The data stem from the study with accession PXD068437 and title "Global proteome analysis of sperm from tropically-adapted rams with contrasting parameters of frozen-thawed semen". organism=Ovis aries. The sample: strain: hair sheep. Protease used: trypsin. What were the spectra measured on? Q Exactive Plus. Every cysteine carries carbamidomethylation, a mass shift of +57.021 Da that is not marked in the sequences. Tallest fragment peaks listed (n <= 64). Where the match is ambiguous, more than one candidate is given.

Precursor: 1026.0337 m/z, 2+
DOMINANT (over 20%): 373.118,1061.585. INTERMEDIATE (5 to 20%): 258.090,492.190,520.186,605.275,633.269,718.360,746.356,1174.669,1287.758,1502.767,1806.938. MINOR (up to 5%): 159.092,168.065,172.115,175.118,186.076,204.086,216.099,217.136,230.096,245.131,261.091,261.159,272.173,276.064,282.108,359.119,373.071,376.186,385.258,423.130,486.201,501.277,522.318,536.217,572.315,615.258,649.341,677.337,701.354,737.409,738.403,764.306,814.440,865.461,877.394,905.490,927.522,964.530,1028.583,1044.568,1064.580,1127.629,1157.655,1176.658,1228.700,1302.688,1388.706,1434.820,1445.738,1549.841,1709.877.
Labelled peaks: {"y_1": 175.118, "int. QS": 216.099, "a_2": 217.136, "int. PC-28": 230.096, "b_2": 245.131, "int. PC": 258.090, "int. FL": 261.159, "int. CD": 276.064, "int. PCD": 373.118, "int. DFL": 376.186, "y_3": 385.258, "int. CDF": 423.130, "int. IPCD": 486.201, "int. PCDF": 520.186, "y_4": 522.318, "int. CDFL": 536.217, "int. PCDFL": 633.269, "int. PVQSQH": 677.337, "y_6": 737.409, "int. PCDFLI": 746.356, "b_6": 764.306, "y_7": 865.461, "b_7": 877.394, "y_8": 964.530, "y_9-17": 1044.568, "y_9": 1061.585, "y_10-17": 1157.655, "y_10": 1174.669, "y_11": 1287.758, "y_12": 1434.820, "y_13": 1549.841, "y_14": 1709.877, "y_15": 1806.938}
Candidate sequences:
1) MIPCDFLIPVQSQHPIR | 0.99
Modifications: only the fixed ones | Molecular formula: C92H147N25O24S2 | Error: +1.8 ppm | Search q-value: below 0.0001 | Precursor neutral mass: 2050.053 Da | Stretches of unproven order: M1-I2, S12-Q13, P15-I16
Looks chimeric with: MTGGGFGGCTVTLLEASAAPR, 2+, precursor 1026.99. Ions: y_2 272.173, y_5 501.277, y_6 572.315, y_7 701.354, y_8 814.440, y_9 927.522, y_14 1445.738, y_15 1502.767